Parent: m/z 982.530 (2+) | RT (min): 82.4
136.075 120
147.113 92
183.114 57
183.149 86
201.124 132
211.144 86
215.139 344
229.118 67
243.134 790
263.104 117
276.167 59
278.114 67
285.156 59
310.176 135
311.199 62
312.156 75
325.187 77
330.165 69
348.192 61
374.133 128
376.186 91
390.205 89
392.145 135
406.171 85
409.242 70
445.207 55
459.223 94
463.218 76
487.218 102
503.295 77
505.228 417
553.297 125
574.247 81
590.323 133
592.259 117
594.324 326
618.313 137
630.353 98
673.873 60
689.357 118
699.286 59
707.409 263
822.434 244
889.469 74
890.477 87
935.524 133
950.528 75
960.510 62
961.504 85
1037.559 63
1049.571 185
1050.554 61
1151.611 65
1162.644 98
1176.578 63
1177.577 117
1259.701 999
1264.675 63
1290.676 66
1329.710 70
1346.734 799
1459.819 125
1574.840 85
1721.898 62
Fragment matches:
1259.701 → y11
1346.734 → y12
243.134 → b2
505.228 → b4
215.139 → a2
594.324 → y5
707.409 → y6
822.434 → y7
1049.571 → y9
618.313 → b5
310.176 → y2
392.145 → EFD internal
590.323 → a5
935.524 → y8
201.124 → IS internal
374.133 → EFD-H2O internal
553.297 → PLNLD internal
1459.819 → y13
136.075 → imm Y
263.104 → FD internal
487.218 → b4-H2O
630.353 → y11^2
1162.644 → y10
147.113 → y1
376.186 → FDI internal
390.205 → b3
183.149 → PL-CO internal
211.144 → PL internal
1574.840 → y14
325.187 → PLN internal
463.218 → FDIS internal
1329.710 → y12-NH3
409.242 → y3
229.118 → DI internal
1721.898 → y15
673.873 → y12^2
285.156 → GQV internal
183.114 → IS-H2O internal
Best match: LEFDISPLNLDIGQVYK
How sure: very likely, 90%
Calculated monoisotopic mass: 1963.0302 Da | Backbone bonds with an ion: 14 of 16 | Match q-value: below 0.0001 | Source protein: L-aminoadipate-semialdehyde dehydrogenase-phosphopantetheinyl transferase (AASDHPPT, F1MS62) | Location: 406-422 | Protein's organism: Bos taurus | Order not fixed by the main ion series: L1-E2, G13-Q14
Likely interfering peptide: NYQVAYPDC[+71.0371]SPVMILSEASLADLNTR, charge 3, m/z 981.14; its peaks: y2 276.167, b2 278.114, b3 406.171, y4 503.295, y6 689.357, y8 889.469, y9 960.510, y11 1176.578

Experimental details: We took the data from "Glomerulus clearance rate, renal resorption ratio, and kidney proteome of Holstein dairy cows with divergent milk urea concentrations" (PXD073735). This sample is of Bos taurus origin. Recorded for this sample: strain: German Holstein; material: kidney cortex and medulla; medium: total mixed ration, 15% crude protein. Proteins were cut into peptides with trypsin. The spectra were recorded on Q Exactive HF.